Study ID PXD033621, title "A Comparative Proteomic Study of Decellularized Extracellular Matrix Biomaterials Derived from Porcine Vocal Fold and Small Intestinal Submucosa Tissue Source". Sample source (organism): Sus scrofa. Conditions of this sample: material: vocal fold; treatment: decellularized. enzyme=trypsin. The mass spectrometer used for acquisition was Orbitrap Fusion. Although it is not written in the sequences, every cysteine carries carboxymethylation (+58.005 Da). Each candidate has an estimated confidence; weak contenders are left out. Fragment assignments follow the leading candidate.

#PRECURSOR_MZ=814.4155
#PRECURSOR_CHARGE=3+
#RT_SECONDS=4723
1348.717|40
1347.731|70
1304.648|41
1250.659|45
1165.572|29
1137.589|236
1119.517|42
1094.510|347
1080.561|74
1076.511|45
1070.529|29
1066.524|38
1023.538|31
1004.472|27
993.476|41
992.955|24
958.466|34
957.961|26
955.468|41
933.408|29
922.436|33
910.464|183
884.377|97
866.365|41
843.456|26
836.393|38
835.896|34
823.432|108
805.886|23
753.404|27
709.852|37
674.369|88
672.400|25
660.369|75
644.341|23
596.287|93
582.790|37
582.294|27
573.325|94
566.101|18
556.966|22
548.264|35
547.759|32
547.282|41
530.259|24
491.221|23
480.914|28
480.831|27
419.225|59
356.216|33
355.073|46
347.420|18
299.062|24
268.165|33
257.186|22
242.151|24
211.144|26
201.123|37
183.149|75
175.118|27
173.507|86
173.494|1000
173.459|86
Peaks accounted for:
183.149: internal PL-CO
201.123: internal LS
211.144: internal PL
242.151: internal IQ
268.165: internal PIG
419.225: y4
491.221: b10++
530.259: y5-NH3
547.282: y5
547.759: b11++
548.264: b11++ isotope
596.287: b12++
660.369: y6
674.369: y13++
709.852: b15++
823.432: y7
866.365: b9-H2O
884.377: b9
910.464: y8
1023.538: y9
1066.524: a11
1076.511: b11-H2O
1080.561: y10
1094.510: b11
1137.589: y11
1304.648: b13
1347.731: y13
Peptide candidates:
  SSGEVDHTAPLPIGGLSYIQGNTK (confidence 99%)
Chemical formula: C106H169N29O37 | Intensity explained: 47% | Measured neutral mass: 2440.225 Da | Residues the ladder does not order: S1-A9, G21-K24